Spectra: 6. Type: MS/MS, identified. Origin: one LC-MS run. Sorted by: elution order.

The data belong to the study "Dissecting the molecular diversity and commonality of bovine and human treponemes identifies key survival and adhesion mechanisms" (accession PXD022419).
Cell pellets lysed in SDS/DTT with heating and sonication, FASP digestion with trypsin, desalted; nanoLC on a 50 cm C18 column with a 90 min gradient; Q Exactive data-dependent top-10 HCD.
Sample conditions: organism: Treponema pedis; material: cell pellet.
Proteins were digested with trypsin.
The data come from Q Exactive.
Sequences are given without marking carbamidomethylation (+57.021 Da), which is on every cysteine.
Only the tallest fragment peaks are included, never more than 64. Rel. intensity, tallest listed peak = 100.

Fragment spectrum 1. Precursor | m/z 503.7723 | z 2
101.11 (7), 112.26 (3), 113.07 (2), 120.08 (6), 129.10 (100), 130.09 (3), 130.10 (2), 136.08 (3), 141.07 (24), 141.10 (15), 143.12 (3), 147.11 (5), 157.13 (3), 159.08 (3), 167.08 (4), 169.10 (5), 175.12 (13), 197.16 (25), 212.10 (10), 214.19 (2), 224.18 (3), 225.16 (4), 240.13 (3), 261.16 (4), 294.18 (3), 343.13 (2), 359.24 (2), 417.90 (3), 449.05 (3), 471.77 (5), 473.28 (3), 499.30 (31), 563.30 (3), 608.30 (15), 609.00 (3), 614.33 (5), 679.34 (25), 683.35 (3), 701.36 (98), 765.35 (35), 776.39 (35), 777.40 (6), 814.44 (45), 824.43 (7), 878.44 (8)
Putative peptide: KISDGM[Oxidation]AIR (fairly high, 90%)
Labelled peaks:
mz,ion
175.12,y1 +R
359.24,y3 +AI
563.30,y5 +GM[Oxidation]
765.35,y7 +SD
878.44,y8 +I
499.30,y5-CH4SO
614.33,y6-CH4SO
701.36,y7-CH4SO
814.44,y8-CH4SO
224.18,b2-H2O
225.16,b2-NH3
101.11,a1
214.19,a2
471.77,precursor-CH4SO^2

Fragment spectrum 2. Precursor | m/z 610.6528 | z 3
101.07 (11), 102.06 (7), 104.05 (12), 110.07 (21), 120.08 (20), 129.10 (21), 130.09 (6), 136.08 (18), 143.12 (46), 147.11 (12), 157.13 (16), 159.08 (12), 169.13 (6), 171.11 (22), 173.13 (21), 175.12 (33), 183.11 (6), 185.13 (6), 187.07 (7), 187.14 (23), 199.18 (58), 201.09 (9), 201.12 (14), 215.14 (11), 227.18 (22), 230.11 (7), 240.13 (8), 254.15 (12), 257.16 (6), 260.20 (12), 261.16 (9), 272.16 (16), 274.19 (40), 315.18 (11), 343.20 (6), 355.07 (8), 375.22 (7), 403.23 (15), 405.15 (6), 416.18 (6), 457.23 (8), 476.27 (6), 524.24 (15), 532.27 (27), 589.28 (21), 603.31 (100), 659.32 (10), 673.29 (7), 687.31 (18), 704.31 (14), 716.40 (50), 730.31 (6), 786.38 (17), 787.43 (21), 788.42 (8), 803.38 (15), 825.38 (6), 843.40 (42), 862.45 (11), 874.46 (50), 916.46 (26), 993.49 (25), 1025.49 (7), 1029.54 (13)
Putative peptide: IEGHSYVGISAIAEEVR (high, 99%)
Labelled peaks:
mz,ion
175.12,y1 +R
274.19,y2 +V
403.23,y3 +E
532.27,y4 +E
603.31,y5 +A
716.40,y6 +I
787.43,y7 +A
874.46,y8 +S
524.24,b5
687.31,b6 +Y
786.38,b7 +V
843.40,b8 +G
257.16,y2-NH3
825.38,b8-H2O
215.14,a2
272.16,a3
659.32,a6
143.12,internal GI-CO
157.13,internal AI-CO
159.08,internal SA
171.11,internal GI
173.13,internal IS-CO
183.11,internal IS-H2O
185.13,internal AI
187.07,internal EG
201.09,internal AE
201.12,internal IS
343.20,internal SAIA
102.06,imm E
110.07,imm H
136.08,imm Y
Likely co-fragmented peptide: IIMSADLTDIK, charge 2, m/z 610.34; its peaks: y1 147.11, b2 227.18, y2 260.20, y3 375.22, y4 476.27, y8 862.45, y9 993.49

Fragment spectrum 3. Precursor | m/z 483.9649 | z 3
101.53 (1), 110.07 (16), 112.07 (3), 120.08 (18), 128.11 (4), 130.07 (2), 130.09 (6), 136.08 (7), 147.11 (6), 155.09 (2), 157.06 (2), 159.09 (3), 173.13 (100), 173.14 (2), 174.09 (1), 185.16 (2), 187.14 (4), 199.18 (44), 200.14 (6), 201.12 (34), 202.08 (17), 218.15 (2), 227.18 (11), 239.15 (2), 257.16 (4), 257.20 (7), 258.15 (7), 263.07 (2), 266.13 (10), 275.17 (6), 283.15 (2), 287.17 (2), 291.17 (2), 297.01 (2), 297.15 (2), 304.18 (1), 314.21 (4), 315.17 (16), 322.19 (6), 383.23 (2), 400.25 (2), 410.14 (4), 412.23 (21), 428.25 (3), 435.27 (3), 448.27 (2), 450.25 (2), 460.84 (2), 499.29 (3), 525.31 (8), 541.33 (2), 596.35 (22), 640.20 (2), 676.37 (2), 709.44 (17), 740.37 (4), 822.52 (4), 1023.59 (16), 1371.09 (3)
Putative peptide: SLLISNLLAIHQK (high, 99%)
Labelled peaks:
mz,ion
147.11,y1 +K
275.17,y2 +Q
412.23,y3 +H
525.31,y4 +I
596.35,y5 +A
709.44,y6 +L
822.52,y7 +L
1023.59,y9 +SN
201.12,b2 +SL
314.21,b3 +L
130.09,y1-NH3
257.16,y2-H2O
258.15,y2-NH3
173.13,a2
174.09,internal SN-CO
199.18,internal LL-CO
202.08,internal SN
227.18,internal LL
266.13,internal HQ
297.15,internal ISN-H2O
315.17,internal ISN
322.19,internal AIH
428.25,internal LISN
435.27,internal LAIH
450.25,internal AIHQ
110.07,imm H

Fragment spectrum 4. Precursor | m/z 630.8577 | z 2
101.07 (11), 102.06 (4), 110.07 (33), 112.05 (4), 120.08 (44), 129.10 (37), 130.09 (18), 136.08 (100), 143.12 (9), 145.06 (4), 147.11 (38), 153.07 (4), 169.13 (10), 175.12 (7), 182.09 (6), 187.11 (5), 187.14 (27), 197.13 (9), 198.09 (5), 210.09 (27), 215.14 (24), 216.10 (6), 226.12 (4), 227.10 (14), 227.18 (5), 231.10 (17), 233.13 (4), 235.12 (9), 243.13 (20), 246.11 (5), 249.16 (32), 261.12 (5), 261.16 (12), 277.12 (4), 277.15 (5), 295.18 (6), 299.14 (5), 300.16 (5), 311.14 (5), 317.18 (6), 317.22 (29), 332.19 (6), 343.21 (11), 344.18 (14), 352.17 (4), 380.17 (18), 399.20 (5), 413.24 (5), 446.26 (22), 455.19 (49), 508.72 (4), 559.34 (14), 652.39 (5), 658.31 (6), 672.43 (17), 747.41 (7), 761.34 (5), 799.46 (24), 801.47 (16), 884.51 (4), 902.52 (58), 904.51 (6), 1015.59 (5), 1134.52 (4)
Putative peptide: TEKETILDAIK (fairly high, 95%)
Labelled peaks:
mz,ion
147.11,y1 +K
446.26,y4 +DAI
559.34,y5 +L
672.43,y6 +I
902.52,y8 +ET
231.10,b2 +TE
129.10,y1-H2O
130.09,y1-NH3
884.51,y8-H2O
300.16,internal LDA
344.18,internal ETI
413.24,internal ILDA
102.06,imm E

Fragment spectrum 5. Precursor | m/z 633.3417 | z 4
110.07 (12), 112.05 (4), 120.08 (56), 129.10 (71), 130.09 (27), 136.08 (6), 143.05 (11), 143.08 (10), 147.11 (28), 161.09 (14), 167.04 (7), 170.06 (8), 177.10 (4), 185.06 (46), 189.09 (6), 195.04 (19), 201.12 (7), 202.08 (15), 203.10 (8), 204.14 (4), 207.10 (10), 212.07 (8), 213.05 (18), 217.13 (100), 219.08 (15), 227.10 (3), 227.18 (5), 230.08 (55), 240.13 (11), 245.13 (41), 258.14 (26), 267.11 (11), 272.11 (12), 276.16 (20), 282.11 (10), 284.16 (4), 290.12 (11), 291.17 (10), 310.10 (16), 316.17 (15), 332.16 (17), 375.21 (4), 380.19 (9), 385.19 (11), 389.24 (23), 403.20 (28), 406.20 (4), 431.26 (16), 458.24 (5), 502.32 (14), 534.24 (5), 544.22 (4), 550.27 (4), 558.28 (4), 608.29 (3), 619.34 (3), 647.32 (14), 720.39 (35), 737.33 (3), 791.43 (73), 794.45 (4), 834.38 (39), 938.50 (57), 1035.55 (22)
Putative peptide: TSLIEHLLFSAGVISKPETTDSGK (fairly high, 90%)
Labelled peaks:
mz,ion
147.11,y1 +K
204.14,y2 +G
291.17,y3 +S
406.20,y4 +D
608.29,y6 +TT
737.33,y7 +E
834.38,y8 +P
189.09,b2 +TS
129.10,y1-H2O
130.09,y1-NH3
284.16,b3-H2O
161.09,a2
110.07,imm H
120.08,imm F

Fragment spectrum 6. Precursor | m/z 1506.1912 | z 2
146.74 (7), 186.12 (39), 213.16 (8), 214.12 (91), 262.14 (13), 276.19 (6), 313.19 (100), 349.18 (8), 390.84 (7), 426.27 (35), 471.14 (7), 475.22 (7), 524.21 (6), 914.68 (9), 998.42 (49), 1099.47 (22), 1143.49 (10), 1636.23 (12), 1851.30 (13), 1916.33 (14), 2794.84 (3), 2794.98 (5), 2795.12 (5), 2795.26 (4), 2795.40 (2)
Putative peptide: NVVLIDSMPTSLSNYYDTPFTEMMDK (fairly high, 90%)
Labelled peaks:
mz,ion
262.14,y2 +DK
524.21,y4 +MM
998.42,y8
1099.47,y9 +T
214.12,b2 +NV
313.19,b3 +V
426.27,b4 +L
186.12,a2
213.16,internal VL
475.22,internal PFTE